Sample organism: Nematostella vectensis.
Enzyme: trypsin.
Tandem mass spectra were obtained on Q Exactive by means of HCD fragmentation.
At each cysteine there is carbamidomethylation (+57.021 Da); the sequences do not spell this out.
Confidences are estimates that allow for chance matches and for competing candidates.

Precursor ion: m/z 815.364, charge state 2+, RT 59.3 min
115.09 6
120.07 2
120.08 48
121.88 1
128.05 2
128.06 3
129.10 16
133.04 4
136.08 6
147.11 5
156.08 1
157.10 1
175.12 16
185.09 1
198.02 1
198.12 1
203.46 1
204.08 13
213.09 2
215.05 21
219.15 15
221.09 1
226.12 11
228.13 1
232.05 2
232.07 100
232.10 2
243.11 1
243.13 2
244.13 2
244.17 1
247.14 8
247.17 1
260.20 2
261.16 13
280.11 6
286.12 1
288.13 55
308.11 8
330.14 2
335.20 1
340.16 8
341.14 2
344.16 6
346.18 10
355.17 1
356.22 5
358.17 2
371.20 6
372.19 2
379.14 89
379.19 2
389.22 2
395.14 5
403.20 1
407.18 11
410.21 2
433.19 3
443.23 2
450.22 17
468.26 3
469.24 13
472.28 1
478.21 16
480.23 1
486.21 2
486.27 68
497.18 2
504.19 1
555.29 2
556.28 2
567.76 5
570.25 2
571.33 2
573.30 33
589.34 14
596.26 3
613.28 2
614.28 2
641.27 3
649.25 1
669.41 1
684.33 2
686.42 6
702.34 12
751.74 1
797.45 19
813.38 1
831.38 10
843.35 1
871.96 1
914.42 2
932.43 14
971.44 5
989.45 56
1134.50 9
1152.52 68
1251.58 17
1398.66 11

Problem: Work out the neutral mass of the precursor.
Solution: Multiplying (m/z − 1.00728) by 2 gives a neutral mass of 1628.713 Da.

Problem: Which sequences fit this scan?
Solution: ACFVYGTEESPQNK
ID confidence: very high, 99%
Alternatives: none close

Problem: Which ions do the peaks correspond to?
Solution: 147.11 = y1 +K | 261.16 = y2 +N | 389.22 = y3 +Q | 486.27 = y4 +P | 573.30 = y5 +S | 702.34 = y6 +E | 831.38 = y7 +E | 932.43 = y8 +T | 989.45 = y9 +G | 1152.52 = y10 +Y | 1251.58 = y11 +V | 1398.66 = y12 +F | 232.07 = b2 +AC | 379.14 = b3 +F | 478.21 = b4 +V | 641.27 = b5 +Y | 129.10 = y1-18 | 244.13 = y2-17 | 371.20 = y3-18 | 372.19 = y3-17 | 468.26 = y4-18 | 469.24 = y4-17 | 555.29 = y5-18 | 684.33 = y6-18 | 914.42 = y8-18 | 971.44 = y9-18 | 1134.50 = y10-18 | 567.76 = y10-18(2+) | 204.08 = a2 | 450.22 = a4 | 613.28 = a5 | 157.10 = int(SP-28) | 185.09 = int(SP) | 198.12 = int(PQ-28) | 219.15 = int(FV-28) | 221.09 = int(YG) | 226.12 = int(PQ) | 247.14 = int(FV) | 280.11 = int(CF-28) | 308.11 = int(CF) | 340.16 = int(PQN) | 407.18 = int(CFV) | 410.21 = int(FVY) | 120.08 = immonium F | 133.04 = immonium C(cam) | 136.08 = immonium Y

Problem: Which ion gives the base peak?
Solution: m/z 232.07 is labelled b2, which refers to the first 2 residues (AC), charge 1+.

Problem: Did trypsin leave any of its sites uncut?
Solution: Zero missed sites.

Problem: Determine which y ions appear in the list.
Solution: y1, y2, y3, y4, y5, y6, y7, y8, y9, y10, y11 and y12.

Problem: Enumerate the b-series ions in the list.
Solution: b2, b3, b4 and b5.